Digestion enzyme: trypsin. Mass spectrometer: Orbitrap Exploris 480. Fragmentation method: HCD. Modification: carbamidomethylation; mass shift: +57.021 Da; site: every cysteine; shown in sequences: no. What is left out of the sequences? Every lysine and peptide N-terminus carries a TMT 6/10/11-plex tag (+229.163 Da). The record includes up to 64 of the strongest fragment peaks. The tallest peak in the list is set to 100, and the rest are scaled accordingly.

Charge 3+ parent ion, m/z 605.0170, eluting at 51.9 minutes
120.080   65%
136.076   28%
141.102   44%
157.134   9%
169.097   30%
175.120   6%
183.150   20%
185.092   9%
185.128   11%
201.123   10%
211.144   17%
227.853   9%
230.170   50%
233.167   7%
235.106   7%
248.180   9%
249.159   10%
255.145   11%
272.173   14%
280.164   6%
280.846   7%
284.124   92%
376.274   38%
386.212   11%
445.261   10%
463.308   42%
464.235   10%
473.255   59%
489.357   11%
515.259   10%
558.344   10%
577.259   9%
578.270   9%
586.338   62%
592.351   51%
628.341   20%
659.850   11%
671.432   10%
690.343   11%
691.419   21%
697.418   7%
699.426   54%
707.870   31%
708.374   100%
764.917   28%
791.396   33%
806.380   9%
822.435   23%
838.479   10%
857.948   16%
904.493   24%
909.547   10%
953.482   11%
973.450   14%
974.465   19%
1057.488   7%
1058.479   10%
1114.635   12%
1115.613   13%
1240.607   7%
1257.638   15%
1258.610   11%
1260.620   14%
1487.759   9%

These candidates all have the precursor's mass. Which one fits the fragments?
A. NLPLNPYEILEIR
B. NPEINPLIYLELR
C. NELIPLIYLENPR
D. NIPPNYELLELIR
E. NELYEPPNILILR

Select C (NELIPLIYLENPR). Matches among the b and y ions: 1 for A, 1 for B, 12 for C, 1 for D and 3 for E.

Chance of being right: 99%
Fragment ions: 175.120 -> y(1) +R, 272.173 -> y(2) +P, 386.212 -> y(3) +N, 515.259 -> y(4) +E, 628.341 -> y(5) +L, 791.396 -> y(6) +Y, 904.493 -> y(7) +I, 1114.635 -> y(9) +PL, 473.255 -> b(2) +NE, 586.338 -> b(3) +L, 699.426 -> b(4) +I, 909.547 -> b(6) +PL, 255.145 -> y(2)-NH3, 445.261 -> a(2), 558.344 -> a(3), 671.432 -> a(4), 136.076 -> imm(Y), 230.170 -> tag ion